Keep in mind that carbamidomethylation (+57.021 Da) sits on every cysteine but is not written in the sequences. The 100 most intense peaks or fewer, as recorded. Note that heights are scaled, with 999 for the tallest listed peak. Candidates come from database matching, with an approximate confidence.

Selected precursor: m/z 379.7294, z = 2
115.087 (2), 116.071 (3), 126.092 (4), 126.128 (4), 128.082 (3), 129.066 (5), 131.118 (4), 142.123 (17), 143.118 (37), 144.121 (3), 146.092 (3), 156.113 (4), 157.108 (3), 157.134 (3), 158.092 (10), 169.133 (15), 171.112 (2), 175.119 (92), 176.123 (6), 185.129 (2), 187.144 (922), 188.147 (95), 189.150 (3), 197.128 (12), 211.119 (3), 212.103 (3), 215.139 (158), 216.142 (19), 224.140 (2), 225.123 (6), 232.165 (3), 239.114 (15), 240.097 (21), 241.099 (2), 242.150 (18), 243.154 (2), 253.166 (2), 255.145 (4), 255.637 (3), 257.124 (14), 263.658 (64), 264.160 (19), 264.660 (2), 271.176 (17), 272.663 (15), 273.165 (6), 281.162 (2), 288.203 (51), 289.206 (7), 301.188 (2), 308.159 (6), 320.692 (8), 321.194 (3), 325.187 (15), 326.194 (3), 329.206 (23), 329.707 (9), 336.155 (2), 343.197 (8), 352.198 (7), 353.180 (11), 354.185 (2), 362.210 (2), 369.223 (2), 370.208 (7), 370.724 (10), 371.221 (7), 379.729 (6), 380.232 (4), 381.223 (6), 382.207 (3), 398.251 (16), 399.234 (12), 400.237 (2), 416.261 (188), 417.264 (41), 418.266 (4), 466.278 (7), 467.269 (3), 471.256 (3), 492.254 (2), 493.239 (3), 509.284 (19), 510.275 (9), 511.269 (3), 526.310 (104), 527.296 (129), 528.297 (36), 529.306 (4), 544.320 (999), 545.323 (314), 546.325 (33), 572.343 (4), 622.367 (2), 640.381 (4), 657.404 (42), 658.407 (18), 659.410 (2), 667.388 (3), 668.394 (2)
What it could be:
* TLQQLR	99%
Formula: C32H59N11O10 | Calculated monoisotopic mass: 757.4446 Da | Precursor error: -0.5 ppm | Share of listed intensity explained: 90% | Bonds covered: 5 of 5 | Neutral mass: 757.444 Da
Fragment assignments: 157.108 = y1-H2O | 158.092 = y1-NH3 | 175.119 = y1 | 176.123 = y1 M+1 | 187.144 = a2 | 188.147 = a2 M+1 | 189.150 = a2 M+2 | 197.128 = b2-H2O | 215.139 = b2 | 216.142 = b2 M+1 | 242.150 = internal LQ | 243.154 = internal LQ M+1 | 257.124 = internal QQ | 271.176 = y2-NH3 | 272.663 = y4++ | 273.165 = y4++ M+1 | 288.203 = y2 | 289.206 = y2 M+1 | 320.692 = y5-NH3++ | 321.194 = y5-NH3++ M+1 | 325.187 = b3-H2O | 326.194 = b3-H2O M+1 | 329.206 = y5++ | 329.707 = y5++ M+1 | 343.197 = b3 | 370.208 = internal LQQ | 370.724 = prec-H2O++ | 379.729 = prec++ | 380.232 = prec++ M+1 | 398.251 = y3-H2O | 399.234 = y3-NH3 | 400.237 = y3-NH3 M+1 | 416.261 = y3 | 417.264 = y3 M+1 | 418.266 = y3 M+2 | 471.256 = b4 | 526.310 = y4-H2O | 527.296 = y4-NH3 | 528.297 = y4-NH3 M+1 | 544.320 = y4 | 545.323 = y4 M+1 | 546.325 = y4 M+2 | 640.381 = y5-NH3 | 657.404 = y5 | 658.407 = y5 M+1 | 659.410 = y5 M+2

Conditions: Sample: Homo sapiens. Fragmentation used: HCD.